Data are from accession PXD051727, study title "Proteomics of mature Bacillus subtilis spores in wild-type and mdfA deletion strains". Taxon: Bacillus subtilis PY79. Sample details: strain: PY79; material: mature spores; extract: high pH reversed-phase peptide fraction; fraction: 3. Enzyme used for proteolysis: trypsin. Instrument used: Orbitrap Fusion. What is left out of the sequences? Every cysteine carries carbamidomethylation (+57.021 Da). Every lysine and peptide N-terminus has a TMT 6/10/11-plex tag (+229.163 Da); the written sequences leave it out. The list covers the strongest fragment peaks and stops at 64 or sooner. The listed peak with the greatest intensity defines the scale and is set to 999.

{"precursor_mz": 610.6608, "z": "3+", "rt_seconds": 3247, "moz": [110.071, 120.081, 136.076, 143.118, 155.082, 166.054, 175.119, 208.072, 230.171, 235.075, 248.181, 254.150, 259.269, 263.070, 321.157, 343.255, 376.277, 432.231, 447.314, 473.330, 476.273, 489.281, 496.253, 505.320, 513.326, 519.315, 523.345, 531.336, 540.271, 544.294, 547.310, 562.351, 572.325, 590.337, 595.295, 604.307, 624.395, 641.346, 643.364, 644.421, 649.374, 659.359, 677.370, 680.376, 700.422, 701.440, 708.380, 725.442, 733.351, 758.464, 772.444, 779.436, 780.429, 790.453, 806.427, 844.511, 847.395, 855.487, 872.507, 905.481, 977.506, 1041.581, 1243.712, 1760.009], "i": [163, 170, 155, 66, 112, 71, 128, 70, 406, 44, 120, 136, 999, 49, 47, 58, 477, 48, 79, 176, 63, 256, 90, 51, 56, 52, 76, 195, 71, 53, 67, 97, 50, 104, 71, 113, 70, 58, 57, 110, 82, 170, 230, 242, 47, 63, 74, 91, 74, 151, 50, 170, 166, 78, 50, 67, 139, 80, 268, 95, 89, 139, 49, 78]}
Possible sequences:
1. GTTTSLNM(+15.99)VALSYAR | 99%
Molecular formula: C75[13C]4H133N20[15N]O26S
Calculated mass: 1828.9556 Da
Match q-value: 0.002
Protein match: Cysteine desulfurase SufS (sufS, O32164)
Species: Bacillus subtilis
Order not fixed by the main ion series: G1-T4, N7-M8, A10-L11, S12-A14
Interpreted peaks:
230.171  intact tag
680.376  y6
677.370  b5
659.359  b5-H2O
779.436  y7
136.076  imm(Y)
175.119  y1
590.337  b4
496.253  y4
649.374  a5
790.453  b6
772.444  b6-H2O
572.325  b4-H2O